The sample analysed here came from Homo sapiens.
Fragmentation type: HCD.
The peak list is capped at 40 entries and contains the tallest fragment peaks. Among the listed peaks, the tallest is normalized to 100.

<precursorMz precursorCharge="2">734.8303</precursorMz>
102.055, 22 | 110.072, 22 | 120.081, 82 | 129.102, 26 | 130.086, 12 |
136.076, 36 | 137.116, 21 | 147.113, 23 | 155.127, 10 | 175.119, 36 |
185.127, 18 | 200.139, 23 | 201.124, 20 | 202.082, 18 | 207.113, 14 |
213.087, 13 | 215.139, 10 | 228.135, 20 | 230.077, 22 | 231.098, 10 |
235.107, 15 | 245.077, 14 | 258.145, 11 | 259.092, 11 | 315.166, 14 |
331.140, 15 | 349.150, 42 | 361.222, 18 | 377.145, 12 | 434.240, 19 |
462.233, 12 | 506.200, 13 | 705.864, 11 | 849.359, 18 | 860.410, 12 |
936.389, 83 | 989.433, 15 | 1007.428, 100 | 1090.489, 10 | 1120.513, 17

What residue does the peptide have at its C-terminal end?
Arginine, R.

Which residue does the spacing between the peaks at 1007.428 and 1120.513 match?
Difference 113.085, in line with leucine or isoleucine (L/I) (residue mass 113.084).

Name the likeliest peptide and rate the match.
FSNLASDEQ[+0.9840]DSVR
Estimated probability: 99%

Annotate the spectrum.
102.055: Imm-E
120.081: Imm-F
175.119: y1+
185.127: internal-LA
200.139: internal-NL-CO
202.082: internal-SN
207.113: a2+
228.135: internal-NL
231.098: internal-EQ[+0.9840]-CO
235.107: b2+
245.077: internal-DE
259.092: internal-EQ[+0.9840]
315.166: internal-SNL
331.140: b3-H2O+
349.150: b3+
361.222: y3+
434.240: a4+
462.233: b4+
849.359: y7+
936.389: y8+
1007.428: y9+
1120.513: y10+

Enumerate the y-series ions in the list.
y1, y3, y7, y8, y9 and y10.